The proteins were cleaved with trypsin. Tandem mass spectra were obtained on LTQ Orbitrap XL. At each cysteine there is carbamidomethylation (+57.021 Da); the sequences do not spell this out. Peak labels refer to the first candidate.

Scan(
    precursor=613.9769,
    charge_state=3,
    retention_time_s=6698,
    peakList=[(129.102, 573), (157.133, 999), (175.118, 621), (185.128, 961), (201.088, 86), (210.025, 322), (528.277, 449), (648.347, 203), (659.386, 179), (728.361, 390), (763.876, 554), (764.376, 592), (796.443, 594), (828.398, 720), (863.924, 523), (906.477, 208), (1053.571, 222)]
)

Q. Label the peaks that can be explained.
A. y1-18 = 129.102, a2 = 157.133, b2 = 185.128, internal AE = 201.088, y10^2 = 648.347, y5 = 659.386, y11^2 = 728.361, y12^2 = 763.876, y12^2+i = 764.376, y6 = 796.443, y13^2 = 828.398, y14^2 = 863.924

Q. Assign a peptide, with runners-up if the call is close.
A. LAEACAEWLHEQVRK (99%)

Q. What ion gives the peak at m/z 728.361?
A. The peak at m/z 728.361 is y11^2: the last 11 residues (CAEWLHEQVRK), charge 2+.

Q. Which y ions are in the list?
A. y5, y6, y10, y11, y12, y13 and y14.